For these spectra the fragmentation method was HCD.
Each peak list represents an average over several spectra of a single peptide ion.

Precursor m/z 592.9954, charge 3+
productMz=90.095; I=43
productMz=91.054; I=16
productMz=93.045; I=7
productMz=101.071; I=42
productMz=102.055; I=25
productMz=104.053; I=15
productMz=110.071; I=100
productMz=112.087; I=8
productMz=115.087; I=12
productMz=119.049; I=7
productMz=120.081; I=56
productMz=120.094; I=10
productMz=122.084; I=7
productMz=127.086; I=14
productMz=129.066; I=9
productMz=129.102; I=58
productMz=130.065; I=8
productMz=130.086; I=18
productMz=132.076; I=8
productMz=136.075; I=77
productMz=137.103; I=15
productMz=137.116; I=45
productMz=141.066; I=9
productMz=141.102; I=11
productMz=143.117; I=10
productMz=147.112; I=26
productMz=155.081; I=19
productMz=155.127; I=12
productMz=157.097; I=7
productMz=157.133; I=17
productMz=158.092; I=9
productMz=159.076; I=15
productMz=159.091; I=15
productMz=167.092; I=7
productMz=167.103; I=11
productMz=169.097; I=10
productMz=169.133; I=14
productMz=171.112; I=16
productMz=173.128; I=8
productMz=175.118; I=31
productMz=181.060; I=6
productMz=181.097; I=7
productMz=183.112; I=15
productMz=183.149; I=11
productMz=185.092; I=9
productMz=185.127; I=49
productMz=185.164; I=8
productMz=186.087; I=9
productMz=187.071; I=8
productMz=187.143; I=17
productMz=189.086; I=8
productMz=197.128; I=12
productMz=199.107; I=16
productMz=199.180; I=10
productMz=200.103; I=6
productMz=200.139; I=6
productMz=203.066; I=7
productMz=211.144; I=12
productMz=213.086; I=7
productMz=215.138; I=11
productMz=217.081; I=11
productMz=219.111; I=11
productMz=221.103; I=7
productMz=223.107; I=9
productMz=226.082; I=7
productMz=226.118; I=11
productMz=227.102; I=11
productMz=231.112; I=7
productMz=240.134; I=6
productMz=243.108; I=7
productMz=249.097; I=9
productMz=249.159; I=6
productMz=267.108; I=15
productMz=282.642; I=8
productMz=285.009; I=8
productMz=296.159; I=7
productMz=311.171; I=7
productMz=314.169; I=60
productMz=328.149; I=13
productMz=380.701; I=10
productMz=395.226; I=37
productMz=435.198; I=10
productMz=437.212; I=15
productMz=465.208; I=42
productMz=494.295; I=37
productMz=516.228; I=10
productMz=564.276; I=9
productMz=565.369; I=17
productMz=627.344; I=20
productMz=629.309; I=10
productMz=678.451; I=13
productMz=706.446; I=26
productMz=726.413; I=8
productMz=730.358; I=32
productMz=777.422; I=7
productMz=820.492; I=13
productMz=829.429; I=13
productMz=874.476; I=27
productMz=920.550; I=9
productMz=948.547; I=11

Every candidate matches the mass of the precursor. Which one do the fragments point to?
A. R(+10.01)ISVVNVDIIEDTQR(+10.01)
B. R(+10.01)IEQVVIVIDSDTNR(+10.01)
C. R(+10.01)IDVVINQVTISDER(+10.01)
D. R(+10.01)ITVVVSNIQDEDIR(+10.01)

Candidate C: R(+10.01)IDVVINQVTISDER(+10.01).

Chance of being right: 0.99
Ions assigned:
101.071 → Q immonium
102.055 → E immonium
185.127 → y1
296.159 → y2-18
314.169 → y2
395.226 → b3
494.295 → b4
516.228 → y4
629.309 → y5
678.451 → a6
706.446 → b6
730.358 → y6
820.492 → b7
829.429 → y7
920.550 → a8
948.547 → b8